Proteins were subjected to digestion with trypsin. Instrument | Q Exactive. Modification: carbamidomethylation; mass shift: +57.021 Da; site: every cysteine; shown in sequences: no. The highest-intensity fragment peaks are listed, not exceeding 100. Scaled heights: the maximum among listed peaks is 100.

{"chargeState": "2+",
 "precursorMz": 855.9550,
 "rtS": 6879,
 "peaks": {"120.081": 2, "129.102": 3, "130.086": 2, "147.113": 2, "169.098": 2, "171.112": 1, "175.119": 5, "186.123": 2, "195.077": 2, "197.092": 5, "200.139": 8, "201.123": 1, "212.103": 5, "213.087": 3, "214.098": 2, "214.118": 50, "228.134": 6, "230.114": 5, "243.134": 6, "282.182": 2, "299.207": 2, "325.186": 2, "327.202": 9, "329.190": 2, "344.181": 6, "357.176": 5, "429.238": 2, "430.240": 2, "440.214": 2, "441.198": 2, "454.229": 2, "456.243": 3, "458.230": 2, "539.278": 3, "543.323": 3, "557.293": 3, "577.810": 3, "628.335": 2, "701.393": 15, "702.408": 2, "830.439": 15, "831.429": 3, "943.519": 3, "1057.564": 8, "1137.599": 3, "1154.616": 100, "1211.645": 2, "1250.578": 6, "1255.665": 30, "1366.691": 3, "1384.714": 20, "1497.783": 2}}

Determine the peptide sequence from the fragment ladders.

Taking the precursor at m/z 855.9550 with its charge of 2+, we get a neutral mass of 1709.895 Da.

y-ion ladder, read starting at the C-terminus, from H2O plus a proton (19.018):
y1 175.119: +156.101 = R
y3 329.190: +154.071 = a gap consistent with G + P
y4 430.240: +101.050 = T
y5 543.323: +113.083 = L/I
y7 701.393: +158.070 = a gap consistent with A + S, or G + T
y8 830.439: +129.046 = E
y9 943.519: +113.080 = L/I
y10 1057.564: +114.045 = N
y11 1154.616: +97.052 = P
y12 1255.665: +101.049 = T
y13 1384.714: +129.049 = E
y14 1497.783: +113.069 = L/I
Difference between MH+ and the last y ion: 213.12 = a gap consistent with G + R, or N + V

The b series is read from the N-terminus and starts from a proton (1.007):
b2 214.118: +213.111 = a gap consistent with G + R, or N + V
b3 327.202: +113.084 = L/I
b4 456.243: +129.041 = E
b5 557.293: +101.050 = T

Together the steps give [213.111 Da]LETPNLE[158.070 Da]LT[154.071 Da]R, with each open stretch written as its mass. I and L are not distinguished.

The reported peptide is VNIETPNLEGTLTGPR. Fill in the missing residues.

Gap 213.111 -> VN (213.111)
Gap 158.070 -> GT (158.069)
Gap 154.071 -> GP (154.074)
The peptide's calculated mass is 1709.895 Da.

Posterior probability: 0.99
Fragment ions: 175.119 = y1, 186.123 = a2, 197.092 = b2-NH3, 200.139 = NI-CO internal, 212.103 = PN internal, 214.118 = b2, 228.134 = NI internal, 243.134 = IE internal, 299.207 = a3, 325.186 = PNL internal, 327.202 = b3, 329.190 = y3, 344.181 = IET internal, 357.176 = NIE internal, 430.240 = y4, 454.229 = PNLE internal, 456.243 = b4, 539.278 = b5-H2O, 543.323 = y5, 557.293 = b5, 577.810 = y11^2, 628.335 = y12^2, 701.393 = y7, 830.439 = y8, 943.519 = y9, 1057.564 = y10, 1137.599 = y11-NH3, 1154.616 = y11, 1255.665 = y12, 1366.691 = y13-H2O, 1384.714 = y13, 1497.783 = y14